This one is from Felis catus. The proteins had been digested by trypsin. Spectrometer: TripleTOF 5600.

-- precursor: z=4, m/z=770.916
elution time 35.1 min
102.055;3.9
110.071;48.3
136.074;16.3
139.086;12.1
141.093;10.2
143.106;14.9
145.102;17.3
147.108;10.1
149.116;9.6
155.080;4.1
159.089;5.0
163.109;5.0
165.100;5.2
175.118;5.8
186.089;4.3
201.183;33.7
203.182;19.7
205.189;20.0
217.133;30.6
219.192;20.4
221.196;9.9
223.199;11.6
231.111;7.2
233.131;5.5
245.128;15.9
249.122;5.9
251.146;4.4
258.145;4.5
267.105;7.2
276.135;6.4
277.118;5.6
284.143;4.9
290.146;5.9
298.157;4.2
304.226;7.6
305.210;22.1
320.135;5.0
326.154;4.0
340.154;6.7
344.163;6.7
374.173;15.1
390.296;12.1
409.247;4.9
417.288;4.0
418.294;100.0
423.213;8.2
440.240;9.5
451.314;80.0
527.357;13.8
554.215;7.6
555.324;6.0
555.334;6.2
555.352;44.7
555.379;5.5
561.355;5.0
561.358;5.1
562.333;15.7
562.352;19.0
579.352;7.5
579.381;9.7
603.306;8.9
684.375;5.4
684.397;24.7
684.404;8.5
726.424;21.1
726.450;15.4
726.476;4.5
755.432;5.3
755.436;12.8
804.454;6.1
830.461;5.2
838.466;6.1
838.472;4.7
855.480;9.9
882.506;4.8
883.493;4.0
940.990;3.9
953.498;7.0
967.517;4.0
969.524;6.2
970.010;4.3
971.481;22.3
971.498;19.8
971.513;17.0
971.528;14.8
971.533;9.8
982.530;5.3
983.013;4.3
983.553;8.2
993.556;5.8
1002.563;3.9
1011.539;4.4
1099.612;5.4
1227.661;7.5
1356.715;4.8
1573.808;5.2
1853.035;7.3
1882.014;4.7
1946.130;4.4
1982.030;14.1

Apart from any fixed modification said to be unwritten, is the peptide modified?
Yes, the following: an iTRAQ 8-plex tag on the N-terminus and an iTRAQ 8-plex tag on K20.

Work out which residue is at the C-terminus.
K (lysine).

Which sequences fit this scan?
#1 [iTRAQ8plex]-LHEATDYPWRPPLTPFEFQK[iTRAQ8plex] (confidence 99%)

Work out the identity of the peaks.
418.29: b1
451.31: y1
110.07: imm. H
555.35: b2
217.13: internal PF-CO
684.40: b3
305.21: cleaved tag
562.35: y2-NH3
971.51: b6
136.07: imm. Y
245.13: internal PF
726.45: y3
374.17: internal PFE
1982.03: b14
527.36: a2
755.44: b4
390.30: a1
855.48: y4
579.38: y2
440.24: internal PWR
603.31: internal YPWR
953.50: b6-H2O
276.14: internal FQ
838.47: y4-NH3
555.32: y11+++
249.12: internal FE-CO
277.12: internal FE
1099.61: y6
982.53: b14-H2O++
1573.81: b10
409.25: internal PPLT
838.47: b5-H2O
983.01: b14-NH3++
940.99: b13++
1002.56: y5
102.06: imm. E

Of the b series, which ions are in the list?
b1, b2, b3, b4, b6, b10, b13 and b14.

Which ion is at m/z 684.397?
The m/z 684.397 peak is b3, meaning the first 3 residues (LHE), charge 1+.

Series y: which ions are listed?
y1, y2, y3, y4, y5, y6 and y11.